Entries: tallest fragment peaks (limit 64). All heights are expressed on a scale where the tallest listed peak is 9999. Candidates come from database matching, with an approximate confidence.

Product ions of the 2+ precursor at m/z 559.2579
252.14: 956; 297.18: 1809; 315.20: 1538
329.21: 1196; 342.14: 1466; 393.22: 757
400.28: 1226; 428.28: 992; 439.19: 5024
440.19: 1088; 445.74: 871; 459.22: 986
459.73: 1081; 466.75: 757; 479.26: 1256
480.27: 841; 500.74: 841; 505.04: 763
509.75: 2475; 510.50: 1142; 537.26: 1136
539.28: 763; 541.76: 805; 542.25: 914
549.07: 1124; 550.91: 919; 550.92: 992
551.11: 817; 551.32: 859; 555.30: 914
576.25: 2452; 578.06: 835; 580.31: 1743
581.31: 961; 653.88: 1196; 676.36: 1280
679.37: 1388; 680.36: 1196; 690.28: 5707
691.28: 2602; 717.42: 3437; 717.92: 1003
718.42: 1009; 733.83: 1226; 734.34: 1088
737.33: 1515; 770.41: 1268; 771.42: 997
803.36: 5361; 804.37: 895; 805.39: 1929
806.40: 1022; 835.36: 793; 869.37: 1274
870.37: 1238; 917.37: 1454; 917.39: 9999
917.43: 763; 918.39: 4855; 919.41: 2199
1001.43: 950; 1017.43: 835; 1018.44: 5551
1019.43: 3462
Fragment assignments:
297.18	b3-H2O
315.20	b3
342.14	y2
400.28	a4
428.28	b4
439.19	y3
440.19	y3 M+1
459.22	y7^2
509.75	y8^2
542.25	b5
576.25	y4
679.37	b6
690.28	y5
691.28	y5 M+1
803.36	y6
804.37	y6 M+1
917.39	y7
1001.43	y8-NH3
1018.44	y8
1019.43	y8 M+1
Leading candidate: VTNINHPC[Carbamidomethyl]Y
How sure: 99%
Elemental formula: C48H72N14O15S; Calculated mass: 1116.5022 Da; Precursor mass error: -0.9 ppm; Matched intensity: 51%; Cleavages seen: 7 of 8; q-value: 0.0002; Organism: Homo sapiens

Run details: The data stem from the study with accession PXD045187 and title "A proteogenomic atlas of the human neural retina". The sample is from Homo sapiens. Retina homogenised, reduced/alkylated, in-solution digestion with trypsin, chymotrypsin or LysC+AspN; Evosep One C18 (30 samples/day), timsTOF Pro 2, positive mode dda-PASEF. Recorded for this sample: material: neural retina; clinical group: healthy (no visual impairment). Enzymatic digestion was performed using chymotrypsin. Spectra from timsTOF Pro 2. Fragment m/z values are accurate only to about 0.5.